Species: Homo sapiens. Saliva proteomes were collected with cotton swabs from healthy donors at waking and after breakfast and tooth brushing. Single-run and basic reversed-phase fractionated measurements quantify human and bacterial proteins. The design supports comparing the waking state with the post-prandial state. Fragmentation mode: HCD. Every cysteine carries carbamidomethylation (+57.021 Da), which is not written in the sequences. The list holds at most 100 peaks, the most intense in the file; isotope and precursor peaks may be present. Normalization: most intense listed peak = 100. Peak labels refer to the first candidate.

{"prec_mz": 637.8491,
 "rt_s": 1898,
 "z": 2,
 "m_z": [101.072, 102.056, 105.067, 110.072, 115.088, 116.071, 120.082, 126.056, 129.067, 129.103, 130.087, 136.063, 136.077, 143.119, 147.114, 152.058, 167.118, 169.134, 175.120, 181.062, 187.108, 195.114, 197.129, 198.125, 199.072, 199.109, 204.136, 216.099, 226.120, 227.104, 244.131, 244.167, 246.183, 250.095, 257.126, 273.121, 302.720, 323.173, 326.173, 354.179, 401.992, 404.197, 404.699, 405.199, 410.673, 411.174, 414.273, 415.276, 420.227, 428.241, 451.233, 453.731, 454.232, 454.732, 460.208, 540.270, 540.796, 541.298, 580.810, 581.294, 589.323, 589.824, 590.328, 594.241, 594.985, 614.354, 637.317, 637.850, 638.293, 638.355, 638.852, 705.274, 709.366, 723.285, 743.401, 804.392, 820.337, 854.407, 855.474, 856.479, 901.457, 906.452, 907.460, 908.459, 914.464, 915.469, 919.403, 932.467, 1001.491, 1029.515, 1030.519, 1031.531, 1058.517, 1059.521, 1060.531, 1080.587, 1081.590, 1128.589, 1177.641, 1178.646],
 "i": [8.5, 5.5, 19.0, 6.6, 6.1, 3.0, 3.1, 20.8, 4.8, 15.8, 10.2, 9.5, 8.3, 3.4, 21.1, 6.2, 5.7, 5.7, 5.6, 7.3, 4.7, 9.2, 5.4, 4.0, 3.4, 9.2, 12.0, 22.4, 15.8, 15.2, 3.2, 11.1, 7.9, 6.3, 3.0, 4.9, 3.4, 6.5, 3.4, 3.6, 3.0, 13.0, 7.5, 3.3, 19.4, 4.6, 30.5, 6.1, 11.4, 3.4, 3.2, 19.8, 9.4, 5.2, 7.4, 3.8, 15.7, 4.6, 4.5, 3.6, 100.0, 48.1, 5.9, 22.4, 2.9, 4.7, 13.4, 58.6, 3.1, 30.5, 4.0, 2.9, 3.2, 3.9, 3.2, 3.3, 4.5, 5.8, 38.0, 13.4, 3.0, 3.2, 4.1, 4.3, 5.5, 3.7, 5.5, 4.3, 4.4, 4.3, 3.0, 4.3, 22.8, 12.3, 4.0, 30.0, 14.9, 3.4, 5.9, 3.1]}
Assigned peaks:
101.072 → immonium Q
129.103 → y1-H2O+
130.087 → y1-NH3+
147.114 → y1+
167.118 → a2+
195.114 → b2+
246.183 → y2+
323.173 → internal PPQ
354.179 → internal QPQ
420.227 → b4+
428.241 → y7++
451.233 → internal PQPQ
540.796 → y9++
541.298 → y9++ isotope
580.810 → y10-NH3++
589.323 → y10++
589.824 → y10++ isotope
590.328 → y10++ 2nd isotope
637.850 → parent++
638.355 → parent++ isotope
638.852 → parent++ 2nd isotope
709.366 → internal PQQQQV
855.474 → y7+
856.479 → y7+ isotope
901.457 → b8+
1029.515 → b9+
1030.519 → b9+ isotope
1080.587 → y9+
1081.590 → y9+ isotope
1128.589 → b10+
1177.641 → y10+
1178.646 → y10+ isotope
Sequence: PPPQPQQQQVK
Confidence: 0.99
Could also be: none
Modifications: none | Neutral mass: 1273.684 Da | Order taken from the database: P3-Q4, P5-Q8